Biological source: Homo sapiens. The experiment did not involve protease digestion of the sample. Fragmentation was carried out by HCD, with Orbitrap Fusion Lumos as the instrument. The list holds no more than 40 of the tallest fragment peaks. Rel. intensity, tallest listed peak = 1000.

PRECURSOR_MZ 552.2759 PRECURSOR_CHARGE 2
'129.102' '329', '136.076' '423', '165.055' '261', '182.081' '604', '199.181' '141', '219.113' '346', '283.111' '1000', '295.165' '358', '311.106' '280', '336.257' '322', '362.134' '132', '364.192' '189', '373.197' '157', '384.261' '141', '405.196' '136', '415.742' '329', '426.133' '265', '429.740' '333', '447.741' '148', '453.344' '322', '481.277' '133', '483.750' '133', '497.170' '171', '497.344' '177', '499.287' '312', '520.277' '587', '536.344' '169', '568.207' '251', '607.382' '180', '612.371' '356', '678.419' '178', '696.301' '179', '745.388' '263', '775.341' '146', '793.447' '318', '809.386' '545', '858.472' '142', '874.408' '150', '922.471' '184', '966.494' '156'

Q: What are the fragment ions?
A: Imm-Y at 136.076; y1 at 182.081; a2 at 283.111; y2 at 295.165; b2 at 311.106; b3-CH4SO at 362.134; AAKL internal at 384.261; b7^2 at 405.196; b3 at 426.133; b4 at 497.170; prec-CH4SO^2 at 520.277; y4 at 536.344; b5 at 568.207; y5 at 607.382; y6 at 678.419; b6 at 696.301; b7-CH4SO at 745.388; y7 at 793.447; b7 at 809.386; b8-CH4SO at 858.472; b8 at 922.471

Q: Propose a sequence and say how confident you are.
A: M[Oxidation]YDAAKLLY
Probability correct: 99%